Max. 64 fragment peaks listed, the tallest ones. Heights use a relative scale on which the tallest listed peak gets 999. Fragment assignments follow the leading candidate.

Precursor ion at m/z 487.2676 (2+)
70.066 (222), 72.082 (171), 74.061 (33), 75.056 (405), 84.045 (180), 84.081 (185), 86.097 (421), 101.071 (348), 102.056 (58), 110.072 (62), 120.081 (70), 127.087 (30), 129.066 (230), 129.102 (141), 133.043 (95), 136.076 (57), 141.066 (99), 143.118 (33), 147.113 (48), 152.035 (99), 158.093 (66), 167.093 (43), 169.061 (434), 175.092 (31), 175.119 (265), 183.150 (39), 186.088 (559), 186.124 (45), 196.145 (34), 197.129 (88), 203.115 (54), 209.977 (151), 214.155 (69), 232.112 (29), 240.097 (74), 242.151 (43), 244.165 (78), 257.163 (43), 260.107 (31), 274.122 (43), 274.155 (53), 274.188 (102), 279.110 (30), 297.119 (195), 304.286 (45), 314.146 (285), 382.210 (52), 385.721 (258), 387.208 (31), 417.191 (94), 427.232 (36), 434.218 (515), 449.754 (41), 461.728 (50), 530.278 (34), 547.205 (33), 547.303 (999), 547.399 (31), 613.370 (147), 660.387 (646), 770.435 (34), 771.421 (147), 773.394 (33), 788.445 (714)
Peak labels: 175.119 is y_1, 274.188 is y_2, 434.218 is y_3, 547.303 is y_4, 274.155 is y_4 2+, 660.387 is y_5, 788.445 is y_6, 186.088 is b_2, 314.146 is b_3, 427.232 is b_4, 257.163 is y_2-NH3, 417.191 is y_3-NH3, 530.278 is y_4-NH3, 771.421 is y_6-NH3, 169.061 is b_2-NH3, 297.119 is b_3-NH3, 158.093 is a_2, 214.155 is internal QI-CO, 232.112 is internal C[+57.0215]V-CO, 242.151 is internal QI, 260.107 is internal C[+57.0215]V, 274.122 is internal IC[+57.0215], 387.208 is internal IIC[+57.0215], 72.082 is imm(V), 84.045 is imm(Q-NH3), 86.097 is imm(L/I), 101.071 is imm(Q), 133.043 is imm(C(cam))
Ranked matches:
1. GQQIIC[+57.0215]VR (99%)
Mods: carbamidomethylation on C6; Formula: C40H72N14O12S; Monoisotopic mass: 972.5175 Da; Precursor mass error: +3.2 ppm; Intensity explained: 68%; Cleavages seen: 6 of 7; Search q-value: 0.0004; Protein: Ribosomal protein RPL13A (TGGT1_292130, A0A125YU05); Precursor neutral mass: 972.521 Da; Stretches of unproven order: G1-Q2

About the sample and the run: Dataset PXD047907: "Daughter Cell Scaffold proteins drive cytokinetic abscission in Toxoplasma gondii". This sample is of Toxoplasma gondii GT1 origin. Conditions of this sample: material: tachyzoites. The protein sample was treated with trypsin for digestion. Note that the instrument was Q Exactive.